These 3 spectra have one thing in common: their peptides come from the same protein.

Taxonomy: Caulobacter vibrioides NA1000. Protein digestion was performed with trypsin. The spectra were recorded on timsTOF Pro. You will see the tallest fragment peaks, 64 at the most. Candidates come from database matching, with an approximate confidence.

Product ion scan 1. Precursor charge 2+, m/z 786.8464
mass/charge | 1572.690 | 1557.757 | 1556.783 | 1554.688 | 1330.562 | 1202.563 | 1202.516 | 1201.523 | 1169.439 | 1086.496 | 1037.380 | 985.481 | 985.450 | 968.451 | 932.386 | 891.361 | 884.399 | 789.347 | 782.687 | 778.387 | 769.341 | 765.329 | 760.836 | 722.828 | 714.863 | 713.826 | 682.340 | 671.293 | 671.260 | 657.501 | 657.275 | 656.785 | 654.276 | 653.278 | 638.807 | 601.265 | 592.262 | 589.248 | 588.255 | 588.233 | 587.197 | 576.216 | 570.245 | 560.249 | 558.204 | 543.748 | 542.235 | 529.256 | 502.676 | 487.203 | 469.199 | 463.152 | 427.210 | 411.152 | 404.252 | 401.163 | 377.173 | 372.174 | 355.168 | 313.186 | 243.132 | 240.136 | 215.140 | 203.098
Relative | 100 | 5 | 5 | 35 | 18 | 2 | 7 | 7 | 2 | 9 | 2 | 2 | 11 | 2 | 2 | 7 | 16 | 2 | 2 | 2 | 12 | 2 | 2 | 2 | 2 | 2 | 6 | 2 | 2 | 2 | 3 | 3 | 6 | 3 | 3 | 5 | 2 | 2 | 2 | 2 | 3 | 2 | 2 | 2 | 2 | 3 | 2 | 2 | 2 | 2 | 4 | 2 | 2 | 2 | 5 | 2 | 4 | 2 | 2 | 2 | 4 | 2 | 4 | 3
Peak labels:
1572.69  precursor+
1330.56  y11+
884.40  y7+
985.45  y8+
1086.50  y9+
1202.52  y10+ isotope
1201.52  y10+
891.36  b8+
682.34  y5+
601.27  y10++
404.25  y3+
469.20  b4-H2O+
215.14  a2+
243.13  b2+
656.79  y11-H2O++
657.28  y11-NH3++
543.75  y9++
588.26  b5+
671.29  b6-H2O+
570.25  b5-H2O+
592.26  y10-H2O++
713.83  y12-NH3++
1037.38  b9-NH3+
487.20  b4+
1169.44  b10+
372.17  b3+
ID: Q[+0.9840]IEDTTSDYDKEK
Certainty: good, 95%

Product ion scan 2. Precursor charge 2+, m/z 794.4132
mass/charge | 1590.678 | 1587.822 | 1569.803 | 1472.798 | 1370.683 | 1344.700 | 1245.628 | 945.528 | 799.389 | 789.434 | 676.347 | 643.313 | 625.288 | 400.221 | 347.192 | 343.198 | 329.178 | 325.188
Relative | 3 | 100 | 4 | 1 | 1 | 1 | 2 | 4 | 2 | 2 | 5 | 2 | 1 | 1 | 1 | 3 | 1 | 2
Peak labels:
1587.82  precursor+
676.35  y6+
945.53  y9+
343.20  b3+
789.43  y7+
325.19  b3-H2O+
799.39  b8+
1245.63  y12+
643.31  b6+
1370.68  b13+
1472.80  y14+
625.29  b6-H2O+
400.22  b4+
1344.70  y13+
347.19  y3+
329.18  y3-H2O+
ID: DKVGNEGVITVEEAK
Certainty: firm, 99%

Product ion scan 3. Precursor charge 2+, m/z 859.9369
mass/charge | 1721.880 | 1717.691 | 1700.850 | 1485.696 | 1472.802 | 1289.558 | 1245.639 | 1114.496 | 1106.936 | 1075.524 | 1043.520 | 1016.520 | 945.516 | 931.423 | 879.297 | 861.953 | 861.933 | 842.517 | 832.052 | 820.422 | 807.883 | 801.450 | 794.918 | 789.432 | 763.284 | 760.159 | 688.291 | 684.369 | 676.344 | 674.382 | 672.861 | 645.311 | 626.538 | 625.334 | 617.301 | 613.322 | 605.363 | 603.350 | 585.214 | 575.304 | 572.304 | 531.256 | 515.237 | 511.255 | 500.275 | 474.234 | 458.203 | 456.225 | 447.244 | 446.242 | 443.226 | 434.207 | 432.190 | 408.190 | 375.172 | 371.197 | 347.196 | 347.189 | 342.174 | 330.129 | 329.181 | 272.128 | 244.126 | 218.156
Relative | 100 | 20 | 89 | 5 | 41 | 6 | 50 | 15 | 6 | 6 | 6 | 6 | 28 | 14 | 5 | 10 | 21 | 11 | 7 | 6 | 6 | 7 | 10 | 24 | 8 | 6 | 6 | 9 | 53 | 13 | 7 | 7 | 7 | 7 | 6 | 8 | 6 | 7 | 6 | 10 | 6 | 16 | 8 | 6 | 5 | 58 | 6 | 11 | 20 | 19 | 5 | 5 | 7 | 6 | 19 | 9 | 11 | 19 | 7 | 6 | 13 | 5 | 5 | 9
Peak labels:
474.23  b4+
676.34  y6+
1245.64  y12+
1472.80  y14+
945.52  y9+
789.43  y7+
375.17  b3+
446.24  a4+
531.26  b5+
329.18  y3-H2O+
347.20  y3+
456.23  b4-H2O+
575.30  y5+
613.32  b12-H2O++
645.31  b6+
672.86  y13++
330.13  internal-EEA
1043.52  b10+
ID: MDKVGNEGVITVEEAK
Certainty: firm, 99%

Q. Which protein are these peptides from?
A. Chaperonin GroEL (groEL, B8H163).

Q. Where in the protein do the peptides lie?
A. MDKVGNEGVITVEEAK (166-181), DKVGNEGVITVEEAK (167-181), QIEDTTSDYDKEK (352-364).

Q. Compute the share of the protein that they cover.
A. 29 of 547 residues, which is 5%.